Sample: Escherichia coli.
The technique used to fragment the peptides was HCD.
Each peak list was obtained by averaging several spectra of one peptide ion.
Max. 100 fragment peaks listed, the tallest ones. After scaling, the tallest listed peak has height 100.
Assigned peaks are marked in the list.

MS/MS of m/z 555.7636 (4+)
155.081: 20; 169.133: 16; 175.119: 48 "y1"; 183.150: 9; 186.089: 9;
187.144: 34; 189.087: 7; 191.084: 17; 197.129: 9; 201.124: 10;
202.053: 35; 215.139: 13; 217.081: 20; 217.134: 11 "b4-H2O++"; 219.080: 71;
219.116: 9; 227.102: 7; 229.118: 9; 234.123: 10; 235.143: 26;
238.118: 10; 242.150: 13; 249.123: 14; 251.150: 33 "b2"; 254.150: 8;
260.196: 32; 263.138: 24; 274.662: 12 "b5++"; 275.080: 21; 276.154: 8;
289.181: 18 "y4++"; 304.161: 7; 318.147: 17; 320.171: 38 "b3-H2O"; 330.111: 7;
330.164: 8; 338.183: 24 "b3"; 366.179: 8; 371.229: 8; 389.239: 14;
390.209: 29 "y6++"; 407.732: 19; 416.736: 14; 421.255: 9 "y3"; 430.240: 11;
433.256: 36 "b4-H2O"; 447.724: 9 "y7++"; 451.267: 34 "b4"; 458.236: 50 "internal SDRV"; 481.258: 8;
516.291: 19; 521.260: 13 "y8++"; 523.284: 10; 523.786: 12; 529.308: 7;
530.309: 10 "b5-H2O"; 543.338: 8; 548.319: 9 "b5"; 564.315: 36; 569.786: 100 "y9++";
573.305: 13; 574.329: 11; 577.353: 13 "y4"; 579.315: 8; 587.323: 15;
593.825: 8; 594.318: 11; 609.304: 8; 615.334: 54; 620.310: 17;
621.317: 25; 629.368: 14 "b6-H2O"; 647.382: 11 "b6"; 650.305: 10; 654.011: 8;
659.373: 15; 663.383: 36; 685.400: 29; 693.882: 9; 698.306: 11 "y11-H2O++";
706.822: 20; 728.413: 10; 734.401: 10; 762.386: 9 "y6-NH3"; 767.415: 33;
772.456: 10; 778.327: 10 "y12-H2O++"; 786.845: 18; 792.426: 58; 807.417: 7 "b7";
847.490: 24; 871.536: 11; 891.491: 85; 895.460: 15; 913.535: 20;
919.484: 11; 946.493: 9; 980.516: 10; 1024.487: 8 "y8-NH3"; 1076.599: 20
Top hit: LHSIPVC[+57.0215]N[+0.9840]C[+57.0215]PFN[+0.9840]SDRVFR (almost certain, 99%)
Mods: carbamidomethylation on C7, deamidation on N8, carbamidomethylation on C9 and deamidation on N12; Elemental formula: C96H146N28O29S2; Matched intensity: 30%; Stretches of unproven order: L1-H2, N8-C9, S13-D14, V16-F17